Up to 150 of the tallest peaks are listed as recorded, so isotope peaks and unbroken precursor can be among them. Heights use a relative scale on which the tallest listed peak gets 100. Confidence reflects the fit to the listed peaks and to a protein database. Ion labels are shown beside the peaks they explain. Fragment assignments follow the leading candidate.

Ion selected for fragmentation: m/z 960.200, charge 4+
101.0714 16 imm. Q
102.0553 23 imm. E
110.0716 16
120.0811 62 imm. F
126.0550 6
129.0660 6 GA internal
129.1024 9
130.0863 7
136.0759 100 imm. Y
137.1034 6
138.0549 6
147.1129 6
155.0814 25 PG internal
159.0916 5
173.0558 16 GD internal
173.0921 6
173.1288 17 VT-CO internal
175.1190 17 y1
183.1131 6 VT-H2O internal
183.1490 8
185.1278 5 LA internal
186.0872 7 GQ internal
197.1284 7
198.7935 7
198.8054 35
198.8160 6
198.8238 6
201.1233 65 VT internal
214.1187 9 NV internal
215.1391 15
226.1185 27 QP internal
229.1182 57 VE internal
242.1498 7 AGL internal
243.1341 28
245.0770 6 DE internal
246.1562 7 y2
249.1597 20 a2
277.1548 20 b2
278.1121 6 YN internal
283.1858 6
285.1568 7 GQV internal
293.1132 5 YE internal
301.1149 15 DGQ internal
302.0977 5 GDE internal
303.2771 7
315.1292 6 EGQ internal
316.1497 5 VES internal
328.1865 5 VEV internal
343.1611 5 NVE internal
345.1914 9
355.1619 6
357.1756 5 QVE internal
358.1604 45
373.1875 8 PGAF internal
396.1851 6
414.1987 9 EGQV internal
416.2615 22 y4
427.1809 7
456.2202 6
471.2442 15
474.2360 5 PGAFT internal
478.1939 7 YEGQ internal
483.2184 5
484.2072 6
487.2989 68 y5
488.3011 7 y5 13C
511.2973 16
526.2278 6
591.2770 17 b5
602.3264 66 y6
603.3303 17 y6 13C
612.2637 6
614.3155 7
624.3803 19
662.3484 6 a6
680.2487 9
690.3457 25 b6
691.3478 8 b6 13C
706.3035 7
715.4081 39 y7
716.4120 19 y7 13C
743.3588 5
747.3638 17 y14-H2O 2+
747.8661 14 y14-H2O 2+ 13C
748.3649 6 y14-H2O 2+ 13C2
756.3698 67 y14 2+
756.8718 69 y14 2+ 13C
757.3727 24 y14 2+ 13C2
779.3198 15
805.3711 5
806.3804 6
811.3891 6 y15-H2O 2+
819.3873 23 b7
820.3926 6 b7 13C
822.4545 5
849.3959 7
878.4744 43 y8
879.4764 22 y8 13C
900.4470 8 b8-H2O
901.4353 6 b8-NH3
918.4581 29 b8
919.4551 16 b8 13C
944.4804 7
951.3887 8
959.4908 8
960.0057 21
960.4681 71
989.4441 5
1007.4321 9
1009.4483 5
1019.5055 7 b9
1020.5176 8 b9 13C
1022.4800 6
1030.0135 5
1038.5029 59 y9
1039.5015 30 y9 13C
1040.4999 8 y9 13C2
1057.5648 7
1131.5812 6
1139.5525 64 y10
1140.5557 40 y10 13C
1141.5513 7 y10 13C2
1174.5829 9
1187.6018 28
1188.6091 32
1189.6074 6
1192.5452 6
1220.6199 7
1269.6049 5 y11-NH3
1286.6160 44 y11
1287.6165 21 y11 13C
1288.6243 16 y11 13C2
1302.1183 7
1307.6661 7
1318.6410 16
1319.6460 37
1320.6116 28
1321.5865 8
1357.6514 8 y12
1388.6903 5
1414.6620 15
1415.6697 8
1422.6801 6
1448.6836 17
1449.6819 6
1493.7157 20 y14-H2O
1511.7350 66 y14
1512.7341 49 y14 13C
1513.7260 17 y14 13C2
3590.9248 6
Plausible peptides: {"IYEGQVEVTGDEYNVESIDGQPGAFTC(+57.02)YLDAGLAR as its M+1 isotope": "85%"}
Chemical formula: C167H250N42O60S
Explained intensity: 68%
Backbone bonds with an ion: 18 of 34
Protein: Large ribosomal subunit protein uL18 (RPL5, P46777)
Taxon: Homo sapiens
Neutral mass: 3836.771 Da (M+1 peak)

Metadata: The sample was prepared from Homo sapiens. The enzyme used for digestion was trypsin. Fragmented by HCD.